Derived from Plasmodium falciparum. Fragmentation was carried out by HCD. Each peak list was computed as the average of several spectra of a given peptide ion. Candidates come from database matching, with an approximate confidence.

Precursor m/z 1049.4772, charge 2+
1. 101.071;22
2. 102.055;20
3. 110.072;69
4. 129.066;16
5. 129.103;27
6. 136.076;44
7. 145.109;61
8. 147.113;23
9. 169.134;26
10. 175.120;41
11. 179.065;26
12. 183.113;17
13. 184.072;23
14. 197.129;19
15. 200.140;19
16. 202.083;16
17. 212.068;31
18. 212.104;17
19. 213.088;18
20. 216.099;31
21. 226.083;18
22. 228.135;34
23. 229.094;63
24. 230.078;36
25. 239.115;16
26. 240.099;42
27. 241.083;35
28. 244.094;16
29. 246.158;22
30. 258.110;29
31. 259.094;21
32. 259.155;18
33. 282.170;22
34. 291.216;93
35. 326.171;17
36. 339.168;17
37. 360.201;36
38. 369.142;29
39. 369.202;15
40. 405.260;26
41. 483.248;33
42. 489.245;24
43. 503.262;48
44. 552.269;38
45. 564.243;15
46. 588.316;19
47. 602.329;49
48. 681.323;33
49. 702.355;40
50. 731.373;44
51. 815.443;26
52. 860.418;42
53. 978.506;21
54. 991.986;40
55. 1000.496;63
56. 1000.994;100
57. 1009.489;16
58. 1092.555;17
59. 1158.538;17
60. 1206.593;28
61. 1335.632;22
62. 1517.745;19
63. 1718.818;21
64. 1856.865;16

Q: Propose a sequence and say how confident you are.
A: [iTRAQ4plex]-HSNS[Phospho]LENNYINVENAR 98%

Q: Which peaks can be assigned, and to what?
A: 1000.994 precursor-H3PO4++ M+1; 110.072 immonium H; 1000.496 precursor-H3PO4++; 145.109 cleaved tag; 136.076 immonium Y; 175.120 y1; 702.355 y6; 552.269 b4-H3PO4; 360.201 y3; 483.248 b3; 1206.593 y10; 815.443 y7; 489.245 y4; 282.170 b1; 246.158 y2; 1335.632 y11; 978.506 y8; 1718.818 y15-H3PO4; 102.055 immonium E; 1517.745 y13-H3PO4; 588.316 y5; 1092.555 y9; 369.202 b2

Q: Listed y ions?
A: y1, y2, y3, y4, y5, y6, y7, y8, y9, y10 and y11.